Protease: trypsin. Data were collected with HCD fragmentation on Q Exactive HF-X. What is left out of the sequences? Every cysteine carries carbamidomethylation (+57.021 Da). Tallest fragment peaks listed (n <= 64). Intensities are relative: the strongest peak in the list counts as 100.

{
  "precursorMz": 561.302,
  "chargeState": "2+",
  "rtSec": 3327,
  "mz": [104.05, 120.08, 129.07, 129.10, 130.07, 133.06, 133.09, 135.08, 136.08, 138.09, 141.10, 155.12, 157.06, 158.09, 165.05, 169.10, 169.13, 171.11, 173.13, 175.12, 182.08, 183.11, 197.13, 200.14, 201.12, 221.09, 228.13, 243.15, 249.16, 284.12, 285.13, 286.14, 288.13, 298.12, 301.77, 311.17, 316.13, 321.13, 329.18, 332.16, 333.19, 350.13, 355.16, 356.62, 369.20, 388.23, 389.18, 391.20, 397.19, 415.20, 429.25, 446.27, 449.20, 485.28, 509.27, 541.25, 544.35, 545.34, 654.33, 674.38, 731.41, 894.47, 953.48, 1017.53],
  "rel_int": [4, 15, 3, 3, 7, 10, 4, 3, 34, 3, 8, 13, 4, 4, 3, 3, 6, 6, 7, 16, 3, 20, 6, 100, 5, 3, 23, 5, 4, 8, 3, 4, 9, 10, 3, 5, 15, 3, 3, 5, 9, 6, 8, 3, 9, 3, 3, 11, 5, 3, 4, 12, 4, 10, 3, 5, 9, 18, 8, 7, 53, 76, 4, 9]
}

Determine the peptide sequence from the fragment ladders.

The precursor at m/z 561.302 with charge 2+ has a neutral mass of 1120.589 Da.

For the y series, read from the C-terminus and start from water plus a proton (19.018):
y1 175.12: +156.10 = R
y3 333.19: +158.07 = a mass that would fit A + S, or G + T
y4 446.27: +113.08 = L/I
y5 545.34: +99.07 = V
y6 674.38: +129.04 = E
y7 731.41: +57.03 = G
y8 894.47: +163.06 = Y
Taking the last y ion from MH+ leaves 227.13 = a mass that would fit A + R, or L/I + N, or Q + V

From the N-terminus, the b series, with one proton (1.007) as its origin:
b2 228.13: +227.12 = a mass that would fit A + R, or L/I + N, or Q + V
b3 391.20: +163.07 = Y

The steps fix {227.12}YGEVL{158.07}R, where a mass stands for residues that they leave open. L is written for L/I.

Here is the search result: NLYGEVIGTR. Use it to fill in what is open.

- NL: calculated 227.127, observed 227.12
- GT: calculated 158.069, observed 158.07
Whole peptide: calculated 1120.588 Da, measured 1120.589.

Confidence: almost certain, 99%
Fragment assignments: imm Y (136.08), y1-NH3 (158.09), internal IG (171.11), y1 (175.12), a2 (200.14), internal YG (221.09), b2 (228.13), internal GEV (286.14), y6-NH3 2+ (329.18), y3 (333.19), internal YGE (350.13), b3 (391.20), y4-NH3 (429.25), y4 (446.27), internal YGEV (449.20), y5 (545.34), y6 (674.38), y7 (731.41), y8 (894.47)